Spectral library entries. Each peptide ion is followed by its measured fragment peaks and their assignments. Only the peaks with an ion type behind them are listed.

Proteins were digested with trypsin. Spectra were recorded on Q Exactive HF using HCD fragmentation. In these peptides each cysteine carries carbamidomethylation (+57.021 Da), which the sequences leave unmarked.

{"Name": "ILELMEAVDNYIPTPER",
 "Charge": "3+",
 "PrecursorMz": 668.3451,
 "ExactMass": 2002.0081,
 "ions": [[104.053, 24, "imm(M)"], [136.076, 517, "imm(Y)"], [143.118, 22, "int(AV-CO)"], [171.113, 88, "int(AV)"], [175.119, 141, "y1"], [199.108, 58, "int(PT)"], [199.180, 146, "a2"], [215.138, 22, "int(LE-CO)"], [227.103, 38, "int(PE)"], [227.175, 116, "b2"], [230.077, 57, "int(DN)"], [243.134, 51, "int(LE)"], [261.090, 31, "int(ME)"], [300.160, 109, "y5++"], [332.127, 28, "int(MEA)"], [356.218, 107, "b3"], [374.175, 29, "int(ELM)"], [384.187, 70, "y3-NH3"], [401.214, 132, "y3"], [469.301, 31, "b4"], [487.260, 26, "int(LELM)"], [502.263, 41, "y4"], [581.305, 78, "y5-H2O"], [599.314, 999, "y5"], [712.397, 88, "y6"], [729.384, 37, "b6"], [800.423, 61, "b7"], [875.461, 23, "y7"], [899.496, 26, "b8"], [1014.519, 24, "b9"], [1104.534, 22, "y9"], [1291.619, 28, "b11"]]}
Match probability: 99%

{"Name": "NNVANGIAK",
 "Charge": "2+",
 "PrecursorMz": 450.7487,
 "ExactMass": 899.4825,
 "ions": [[129.102, 340, "y1-H2O"], [130.087, 293, "y1-NH3"], [147.113, 379, "y1"], [201.099, 250, "a2"], [212.067, 651, "b2-NH3"], [218.151, 741, "y2"], [229.093, 999, "b2"], [502.301, 467, "y5"], [573.334, 967, "y6"], [672.401, 381, "y7"]]}
Match probability: 99%

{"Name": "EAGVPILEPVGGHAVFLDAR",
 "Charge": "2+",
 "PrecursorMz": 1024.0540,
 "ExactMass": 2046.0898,
 "ions": [[110.072, 182, "imm(H)"], [120.081, 138, "imm(F)"], [175.119, 173, "y1"], [183.076, 222, "b2-H2O"], [183.149, 481, "int(PI-CO)"], [187.071, 100, "int(DA)"], [211.144, 466, "int(PI)"], [246.156, 613, "y2"], [258.108, 420, "b3"], [311.172, 293, "int(PVGG)"], [324.228, 364, "int(PIL)"], [329.182, 258, "a4"], [339.166, 132, "b4-H2O"], [357.180, 162, "b4"], [453.273, 429, "int(PILE)"], [619.831, 231, "y12++"], [621.333, 166, "y5"], [720.409, 123, "y6"], [845.969, 263, "y16++"], [1042.523, 178, "y10"], [1238.663, 999, "y12"], [1367.690, 295, "y13"], [1368.684, 365, "y13 13C"], [1480.767, 278, "y14"], [1690.927, 581, "y16"]]}
Match probability: 99%